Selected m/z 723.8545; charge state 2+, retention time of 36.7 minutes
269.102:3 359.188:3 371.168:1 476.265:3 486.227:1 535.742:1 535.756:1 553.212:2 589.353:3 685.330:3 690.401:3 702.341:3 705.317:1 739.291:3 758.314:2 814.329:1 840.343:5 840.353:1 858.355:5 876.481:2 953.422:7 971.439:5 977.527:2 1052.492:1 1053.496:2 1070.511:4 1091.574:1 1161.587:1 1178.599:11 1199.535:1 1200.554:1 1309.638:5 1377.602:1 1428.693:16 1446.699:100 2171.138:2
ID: HMSNTWTIVETK 99%
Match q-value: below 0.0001
Peaks accounted for: 269.102 b2 | 359.188 y3-18 | 476.265 y4 | 486.227 b8^2 | 535.756 b9^2 | 553.212 b5-18 | 589.353 y5 | 690.401 y6 | 739.291 b6-18 | 840.343 b7-18 | 858.355 b7 | 876.481 y7 | 953.422 b8-18 | 971.439 b8 | 977.527 y8 | 1052.492 b9-18 | 1070.511 b9 | 1091.574 y9 | 1161.587 y10-17 | 1178.599 y10 | 1199.535 b10 | 1309.638 y11 | 1446.699 p

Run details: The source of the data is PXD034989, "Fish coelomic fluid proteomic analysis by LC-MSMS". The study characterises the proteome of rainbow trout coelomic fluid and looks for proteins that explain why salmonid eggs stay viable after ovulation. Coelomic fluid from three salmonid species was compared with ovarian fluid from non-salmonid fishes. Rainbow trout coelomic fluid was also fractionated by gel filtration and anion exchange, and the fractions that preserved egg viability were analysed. Digestion of the proteins employed trypsin. Source instrument: timsTOF Pro.